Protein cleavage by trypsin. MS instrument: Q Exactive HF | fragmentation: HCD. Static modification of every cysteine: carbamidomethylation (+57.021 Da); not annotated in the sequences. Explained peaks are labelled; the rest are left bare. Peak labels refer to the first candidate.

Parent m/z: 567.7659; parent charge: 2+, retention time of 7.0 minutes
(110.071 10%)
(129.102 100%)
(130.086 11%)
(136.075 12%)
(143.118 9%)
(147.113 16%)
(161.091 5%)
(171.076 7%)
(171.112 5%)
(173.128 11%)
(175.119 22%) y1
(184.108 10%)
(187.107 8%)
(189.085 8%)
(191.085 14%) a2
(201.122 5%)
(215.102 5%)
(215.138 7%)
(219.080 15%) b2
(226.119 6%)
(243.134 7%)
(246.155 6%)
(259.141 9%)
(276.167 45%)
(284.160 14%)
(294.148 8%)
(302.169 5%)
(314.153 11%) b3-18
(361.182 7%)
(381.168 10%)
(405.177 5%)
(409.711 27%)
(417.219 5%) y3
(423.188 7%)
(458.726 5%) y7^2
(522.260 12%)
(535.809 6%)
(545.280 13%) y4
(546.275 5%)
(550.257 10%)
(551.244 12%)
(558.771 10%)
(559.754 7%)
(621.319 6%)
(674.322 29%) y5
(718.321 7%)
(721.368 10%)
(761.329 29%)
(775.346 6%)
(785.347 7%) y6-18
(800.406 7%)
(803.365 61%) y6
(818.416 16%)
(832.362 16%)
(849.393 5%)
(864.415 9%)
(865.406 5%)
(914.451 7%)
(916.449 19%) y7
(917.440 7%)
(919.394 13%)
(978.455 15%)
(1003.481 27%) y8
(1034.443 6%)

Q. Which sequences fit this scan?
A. MSIEEQNQR (0.99)

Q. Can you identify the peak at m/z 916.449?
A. For m/z 916.449, the assignment is y7: the last 7 residues (IEEQNQR), charge 1+.

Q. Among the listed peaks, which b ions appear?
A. b2.